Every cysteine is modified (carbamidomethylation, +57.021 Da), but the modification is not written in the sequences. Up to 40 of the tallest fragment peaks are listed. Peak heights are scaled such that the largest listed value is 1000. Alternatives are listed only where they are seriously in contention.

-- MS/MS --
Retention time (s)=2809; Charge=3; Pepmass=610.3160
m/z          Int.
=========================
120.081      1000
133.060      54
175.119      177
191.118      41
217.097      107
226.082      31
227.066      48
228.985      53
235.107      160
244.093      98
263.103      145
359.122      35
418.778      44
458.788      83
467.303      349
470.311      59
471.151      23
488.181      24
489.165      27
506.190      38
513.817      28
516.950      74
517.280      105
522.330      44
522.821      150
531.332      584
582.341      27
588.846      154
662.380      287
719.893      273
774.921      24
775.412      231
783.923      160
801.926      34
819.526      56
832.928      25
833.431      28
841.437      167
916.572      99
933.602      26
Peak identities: y1 = 175.119 | y4 = 470.311 | y7++ = 418.778 | y8 = 933.602 | y8++ = 467.303 | y9++ = 531.332 | y10++ = 588.846 | y11++ = 662.380 | y12++ = 719.893 | y13++ = 783.923 | y14++ = 841.437 | b2 = 263.103 | b4 = 506.190 | y7-NH3 = 819.526 | y8-NH3 = 916.572 | y8-NH3++ = 458.788 | y9-NH3++ = 522.821 | y13-H2O++ = 774.921 | y13-NH3++ = 775.412 | y14-NH3++ = 832.928 | b4-H2O = 488.181 | b4-NH3 = 489.165 | a2 = 235.107 | internal DQ = 244.093 | internal DQD = 359.122 | imm(F) = 120.081 | y14-NH3++ iso1 = 833.431
Ranking:
1. FDQDFDQPPLRPVVR, confident
Mass error: -0.3 ppm; Explained intensity: 87%; Bond coverage: 10 of 14; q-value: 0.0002; Order not fixed by the main ion series: P9-R11, P12-V14

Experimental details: Sample details: organism: Metallosphaera javensis; material: whole cells; treatment: none (host monoculture). The peptides result from digestion with trypsin. Fragmentation: HCD; instrument: Orbitrap Exploris 480.